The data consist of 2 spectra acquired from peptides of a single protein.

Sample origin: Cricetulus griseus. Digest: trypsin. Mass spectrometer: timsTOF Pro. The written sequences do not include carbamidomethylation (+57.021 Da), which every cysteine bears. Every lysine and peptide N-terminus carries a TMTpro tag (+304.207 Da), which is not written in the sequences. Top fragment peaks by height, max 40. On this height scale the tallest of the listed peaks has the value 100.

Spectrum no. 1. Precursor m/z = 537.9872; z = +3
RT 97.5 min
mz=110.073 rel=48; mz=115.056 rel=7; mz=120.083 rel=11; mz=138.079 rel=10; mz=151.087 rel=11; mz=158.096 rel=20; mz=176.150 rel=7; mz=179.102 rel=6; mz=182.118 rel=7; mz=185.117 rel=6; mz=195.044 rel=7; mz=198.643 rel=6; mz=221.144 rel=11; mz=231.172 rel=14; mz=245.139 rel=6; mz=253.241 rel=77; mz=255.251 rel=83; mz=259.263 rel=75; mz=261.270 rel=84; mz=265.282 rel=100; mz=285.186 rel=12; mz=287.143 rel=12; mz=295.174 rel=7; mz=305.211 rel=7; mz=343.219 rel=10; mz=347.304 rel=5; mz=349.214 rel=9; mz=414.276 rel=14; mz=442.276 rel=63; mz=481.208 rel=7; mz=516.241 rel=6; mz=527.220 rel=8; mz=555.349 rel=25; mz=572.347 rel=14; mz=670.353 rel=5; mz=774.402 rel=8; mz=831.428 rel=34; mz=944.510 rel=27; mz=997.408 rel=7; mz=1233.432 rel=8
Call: HLLLGSDNGIIR
Confidence: 99%
What each peak is:
mz=110.073 rel=48 assignment=H immonium; mz=115.056 rel=7 assignment=?; mz=120.083 rel=11 assignment=?; mz=138.079 rel=10 assignment=?; mz=151.087 rel=11 assignment=?; mz=158.096 rel=20 assignment=?; mz=176.150 rel=7 assignment=?; mz=179.102 rel=6 assignment=?; mz=182.118 rel=7 assignment=?; mz=185.117 rel=6 assignment=?; mz=195.044 rel=7 assignment=?; mz=198.643 rel=6 assignment=?; mz=221.144 rel=11 assignment=y4-17(2+); mz=231.172 rel=14 assignment=?; mz=245.139 rel=6 assignment=?; mz=253.241 rel=77 assignment=?; mz=255.251 rel=83 assignment=?; mz=259.263 rel=75 assignment=?; mz=261.270 rel=84 assignment=?; mz=265.282 rel=100 assignment=?; mz=285.186 rel=12 assignment=?; mz=287.143 rel=12 assignment=?; mz=295.174 rel=7 assignment=?; mz=305.211 rel=7 assignment=cleaved tag; mz=343.219 rel=10 assignment=?; mz=347.304 rel=5 assignment=?; mz=349.214 rel=9 assignment=?; mz=414.276 rel=14 assignment=a1; mz=442.276 rel=63 assignment=b1; mz=481.208 rel=7 assignment=?; mz=516.241 rel=6 assignment=?; mz=527.220 rel=8 assignment=?; mz=555.349 rel=25 assignment=b2; mz=572.347 rel=14 assignment=y5; mz=670.353 rel=5 assignment=y6-17; mz=774.402 rel=8 assignment=y7; mz=831.428 rel=34 assignment=y8; mz=944.510 rel=27 assignment=y9; mz=997.408 rel=7 assignment=?; mz=1233.432 rel=8 assignment=?

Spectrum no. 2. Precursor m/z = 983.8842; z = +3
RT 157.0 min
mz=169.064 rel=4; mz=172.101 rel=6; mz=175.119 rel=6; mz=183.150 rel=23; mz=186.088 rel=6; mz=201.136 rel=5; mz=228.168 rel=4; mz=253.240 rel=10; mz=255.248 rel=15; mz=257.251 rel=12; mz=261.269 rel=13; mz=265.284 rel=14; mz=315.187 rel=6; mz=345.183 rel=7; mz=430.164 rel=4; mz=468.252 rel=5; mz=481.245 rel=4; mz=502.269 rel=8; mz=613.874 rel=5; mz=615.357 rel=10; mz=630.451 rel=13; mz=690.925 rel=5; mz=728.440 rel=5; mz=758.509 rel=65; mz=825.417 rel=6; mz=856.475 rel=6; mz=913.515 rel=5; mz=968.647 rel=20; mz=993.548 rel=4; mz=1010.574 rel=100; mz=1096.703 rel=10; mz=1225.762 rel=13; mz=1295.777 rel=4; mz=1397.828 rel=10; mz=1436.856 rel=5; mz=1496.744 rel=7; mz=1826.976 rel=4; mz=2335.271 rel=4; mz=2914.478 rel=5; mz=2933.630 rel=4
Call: LLVQPIQEATGQEDIPGQLINGVGR
Confidence: 99%
What each peak is:
mz=169.064 rel=4 assignment=?; mz=172.101 rel=6 assignment=?; mz=175.119 rel=6 assignment=y1; mz=183.150 rel=23 assignment=?; mz=186.088 rel=6 assignment=int. GQ; mz=201.136 rel=5 assignment=?; mz=228.168 rel=4 assignment=?; mz=253.240 rel=10 assignment=?; mz=255.248 rel=15 assignment=?; mz=257.251 rel=12 assignment=?; mz=261.269 rel=13 assignment=?; mz=265.284 rel=14 assignment=?; mz=315.187 rel=6 assignment=?; mz=345.183 rel=7 assignment=?; mz=430.164 rel=4 assignment=?; mz=468.252 rel=5 assignment=?; mz=481.245 rel=4 assignment=?; mz=502.269 rel=8 assignment=y5; mz=613.874 rel=5 assignment=?; mz=615.357 rel=10 assignment=y6; mz=630.451 rel=13 assignment=b3; mz=690.925 rel=5 assignment=?; mz=728.440 rel=5 assignment=y7; mz=758.509 rel=65 assignment=b4; mz=825.417 rel=6 assignment=?; mz=856.475 rel=6 assignment=?; mz=913.515 rel=5 assignment=y9; mz=968.647 rel=20 assignment=b6; mz=993.548 rel=4 assignment=y10-17; mz=1010.574 rel=100 assignment=y10; mz=1096.703 rel=10 assignment=b7; mz=1225.762 rel=13 assignment=?; mz=1295.777 rel=4 assignment=?; mz=1397.828 rel=10 assignment=b10; mz=1436.856 rel=5 assignment=b11-18; mz=1496.744 rel=7 assignment=?; mz=1826.976 rel=4 assignment=b14; mz=2335.271 rel=4 assignment=b19; mz=2914.478 rel=5 assignment=?; mz=2933.630 rel=4 assignment=?

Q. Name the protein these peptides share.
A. WD repeat-containing protein 81 (Wdr81, A0A9J7GD94).